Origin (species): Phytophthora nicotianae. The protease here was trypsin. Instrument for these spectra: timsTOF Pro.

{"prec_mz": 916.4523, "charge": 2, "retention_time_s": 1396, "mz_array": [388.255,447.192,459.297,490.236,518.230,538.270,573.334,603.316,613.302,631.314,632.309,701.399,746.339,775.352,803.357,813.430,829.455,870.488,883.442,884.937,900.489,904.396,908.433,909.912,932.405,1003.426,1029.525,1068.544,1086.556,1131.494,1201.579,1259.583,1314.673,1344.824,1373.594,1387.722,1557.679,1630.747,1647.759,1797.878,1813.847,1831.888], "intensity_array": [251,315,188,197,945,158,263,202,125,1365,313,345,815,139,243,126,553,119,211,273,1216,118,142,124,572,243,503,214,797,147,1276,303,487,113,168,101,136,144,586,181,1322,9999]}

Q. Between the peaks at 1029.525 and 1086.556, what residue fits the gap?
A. Measured gap 57.031 versus residue mass 57.021: a match to glycine (G).

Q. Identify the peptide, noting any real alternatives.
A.
1) ALM(+15.99)DALDGEAQQNALQK	0.99

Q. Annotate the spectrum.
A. y3 = 388.255, b4 = 447.192, y4 = 459.297, a5 = 490.236, b5 = 518.230, y5 = 573.334, a6 = 603.316, b6-H2O = 613.302, b6 = 631.314, y6 = 701.399, b7 = 746.339, b8 = 803.357, y7 = 829.455, y8 = 900.489, b9 = 932.405, b10 = 1003.426, y9 = 1029.525, y10-H2O = 1068.544, y10 = 1086.556, b11 = 1131.494, y11 = 1201.579, y12 = 1314.673, b13 = 1373.594, y15-NH3 = 1630.747, y15 = 1647.759, precursor = 1831.888

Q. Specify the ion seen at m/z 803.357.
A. For m/z 803.357, the assignment is b8: the first 8 residues (ALMDALDG), charge 1+.

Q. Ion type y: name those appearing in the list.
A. y3, y4, y5, y6, y7, y8, y9, y10, y11, y12 and y15.